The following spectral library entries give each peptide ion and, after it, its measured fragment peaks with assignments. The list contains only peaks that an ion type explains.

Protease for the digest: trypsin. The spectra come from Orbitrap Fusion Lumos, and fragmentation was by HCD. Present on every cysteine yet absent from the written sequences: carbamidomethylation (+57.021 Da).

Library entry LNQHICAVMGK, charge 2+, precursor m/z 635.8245
110.071[59.3] [immonium H],
129.102[54.4] [y1-18],
147.112[47.4] [y1],
204.136[100.0] [y2],
228.134[38.0] [b2],
335.175[84.1] [y3],
493.254[33.3] [b4],
513.747[40.1] [y9-17(2+)],
579.285[39.9] [y10(2+)],
606.336[35.6] [b5],
627.311[62.2] [parent-17(2+)],
665.316[72.0] [y6],
778.397[81.4] [y7],
915.455[89.9] [y8],
936.471[88.0] [b8]
Confidence in the match: confident, 99%